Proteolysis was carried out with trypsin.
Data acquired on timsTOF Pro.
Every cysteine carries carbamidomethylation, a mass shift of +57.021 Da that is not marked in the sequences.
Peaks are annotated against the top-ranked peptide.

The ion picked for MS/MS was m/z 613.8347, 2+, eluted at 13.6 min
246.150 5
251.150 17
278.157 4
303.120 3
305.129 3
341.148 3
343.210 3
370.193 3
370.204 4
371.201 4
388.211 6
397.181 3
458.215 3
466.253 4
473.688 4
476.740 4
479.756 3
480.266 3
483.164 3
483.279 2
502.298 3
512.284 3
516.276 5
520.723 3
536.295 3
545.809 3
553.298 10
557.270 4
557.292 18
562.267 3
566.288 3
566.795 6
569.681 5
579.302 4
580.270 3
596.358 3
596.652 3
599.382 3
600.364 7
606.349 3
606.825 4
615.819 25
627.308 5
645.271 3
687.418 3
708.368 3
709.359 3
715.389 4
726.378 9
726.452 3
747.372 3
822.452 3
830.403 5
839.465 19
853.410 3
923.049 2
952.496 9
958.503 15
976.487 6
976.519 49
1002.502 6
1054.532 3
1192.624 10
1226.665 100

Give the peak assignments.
[(512.284, "y4"), (627.308, "y5 +D"), (726.378, "y6 +V"), (839.465, "y7 +L"), (976.519, "y8 +H"), (557.292, "y9++ +H"), (251.150, "b2 +LH"), (388.211, "b3 +H"), (600.364, "b5 +LV"), (715.389, "b6 +D"), (830.403, "b7 +D"), (958.503, "b8 +K"), (479.756, "b8++"), (536.295, "b9++ +I"), (708.368, "y6-H2O"), (709.359, "y6-NH3"), (370.204, "b3-H2O"), (483.279, "b4-H2O"), (1226.665, "parent")]

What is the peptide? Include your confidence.
LHHLVDDKIH 0.99

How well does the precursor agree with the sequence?
The calculated m/z is 613.8357, so the error is -1.6 ppm.

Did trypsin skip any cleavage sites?
Count: 1. Location: after K8.